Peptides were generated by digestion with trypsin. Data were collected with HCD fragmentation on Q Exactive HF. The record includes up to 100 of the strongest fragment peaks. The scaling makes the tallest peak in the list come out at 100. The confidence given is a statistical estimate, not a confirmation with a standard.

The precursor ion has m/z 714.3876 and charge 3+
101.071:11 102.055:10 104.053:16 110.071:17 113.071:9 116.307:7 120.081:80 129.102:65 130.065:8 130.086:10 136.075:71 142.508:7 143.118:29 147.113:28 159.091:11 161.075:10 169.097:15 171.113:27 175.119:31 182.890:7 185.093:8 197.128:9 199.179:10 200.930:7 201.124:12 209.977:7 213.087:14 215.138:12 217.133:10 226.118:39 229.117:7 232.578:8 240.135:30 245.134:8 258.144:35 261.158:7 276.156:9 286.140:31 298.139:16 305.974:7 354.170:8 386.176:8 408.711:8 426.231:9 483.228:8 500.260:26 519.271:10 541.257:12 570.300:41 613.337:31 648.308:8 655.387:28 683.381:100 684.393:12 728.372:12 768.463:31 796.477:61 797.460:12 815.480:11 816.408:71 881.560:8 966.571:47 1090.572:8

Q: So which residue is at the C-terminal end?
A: Lysine (K).

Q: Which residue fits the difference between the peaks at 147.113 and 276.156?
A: The gap comes to 129.043. The residue that fits is glutamate (E), residue mass 129.043.

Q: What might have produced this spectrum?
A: NRDLAILLGMLDPAEKDEK
Estimated confidence: 0.99

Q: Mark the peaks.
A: 102.055 is Imm-E | 104.053 is Imm-M | 129.102 is y1-H2O | 130.086 is y1-NH3 | 147.113 is y1 | 258.144 is y2-H2O | 276.156 is y2 | 298.139 is int PAE | 386.176 is b3 | 408.711 is y7²⁺ | 426.231 is int PAEK | 519.271 is y4 | 541.257 is int PAEKD | 570.300 is b5 | 648.308 is y5 | 655.387 is a6 | 683.381 is b6 | 796.477 is b7 | 816.408 is y7 | 966.571 is b9

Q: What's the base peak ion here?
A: Assignment for m/z 683.381: b6, i.e. the first 6 residues (NRDLAI), charge 1+.